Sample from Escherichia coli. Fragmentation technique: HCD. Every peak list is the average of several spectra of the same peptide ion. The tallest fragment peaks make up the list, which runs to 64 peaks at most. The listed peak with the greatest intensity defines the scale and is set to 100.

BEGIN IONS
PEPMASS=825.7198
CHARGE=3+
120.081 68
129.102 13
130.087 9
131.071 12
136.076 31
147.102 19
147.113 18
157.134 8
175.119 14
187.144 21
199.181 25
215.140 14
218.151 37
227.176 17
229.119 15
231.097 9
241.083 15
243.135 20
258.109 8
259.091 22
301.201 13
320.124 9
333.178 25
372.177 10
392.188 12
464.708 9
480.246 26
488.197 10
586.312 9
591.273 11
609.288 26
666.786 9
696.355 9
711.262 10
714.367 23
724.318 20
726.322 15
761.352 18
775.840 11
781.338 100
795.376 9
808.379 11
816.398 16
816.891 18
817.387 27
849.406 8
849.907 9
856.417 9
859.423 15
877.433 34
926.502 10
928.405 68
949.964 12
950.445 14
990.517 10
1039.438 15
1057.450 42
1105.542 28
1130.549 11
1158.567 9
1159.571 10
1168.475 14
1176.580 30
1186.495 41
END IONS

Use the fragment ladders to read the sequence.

For precursor m/z 825.7198 and charge 3+: neutral mass 2474.138 Da.

y series, C-terminal residue first, counted from water plus a proton (19.018):
y1 147.113: +128.095 = K
y2 218.151: +71.038 = A
y3 333.178: +115.027 = D
y4 480.246: +147.068 = F
y5 609.288: +129.042 = E
y6 724.318: +115.030 = D
y7 781.338: +57.020 = G
y8 928.405: +147.067 = F
y9 1057.450: +129.045 = E
y10 1186.495: +129.045 = E
Whole peptide (MH+) minus the last y ion: 1288.65 = a gap, not read here

b-ion ladder, read starting at the N-terminus, from a single proton (1.007):
b2 227.176: +226.169 = a mass that would fit L/I + L/I
b? 586.312: +359.136 = a gap, not read here
b? 714.367: +128.055 = Q
b? 877.433: +163.066 = Y
b? 990.517: +113.084 = L/I
b? 1105.542: +115.025 = D
b? 1176.580: +71.038 = A

b 1176.580 plus y 1186.495 differs from the neutral mass plus two protons by 113.08 = L/I

Together the steps give (226.169 Da)(359.136 Da)QYLDALEEFGDEFDAK, with each open stretch written as its mass. L is written for L/I.

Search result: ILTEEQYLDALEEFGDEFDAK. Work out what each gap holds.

- IL: calculated 226.168, observed 226.169
- TEE: calculated 359.133, observed 359.136
The peptide's calculated mass is 2474.138 Da.

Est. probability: 0.99
Ions assigned: 120.08 = F immonium, 129.10 = y1-18, 130.09 = y1-17, 136.08 = Y immonium, 147.11 = y1, 187.14 = int(LT-28), 199.18 = a2, 215.14 = int(LT), 218.15 = y2, 227.18 = b2, 229.12 = int(LD), 231.10 = int(TE), 241.08 = int(EE-18), 243.14 = int(LE), 258.11 = int(EQ), 259.09 = int(EE), 320.12 = int(FGD), 333.18 = y3, 372.18 = int(LEE), 392.19 = int(YLD), 464.71 = y8^2, 480.25 = y4, 488.20 = int(TEEQ), 586.31 = b5, 609.29 = y5, 696.36 = b6-18, 714.37 = b6, 724.32 = y6, 781.34 = y7, 859.42 = b7-18, 877.43 = b7, 928.41 = y8, 990.52 = b8, 1039.44 = y9-18, 1057.45 = y9, 1105.54 = b9, 1158.57 = b10-18, 1159.57 = b10-18 isotope, 1168.48 = y10-18, 1176.58 = b10, 1186.50 = y10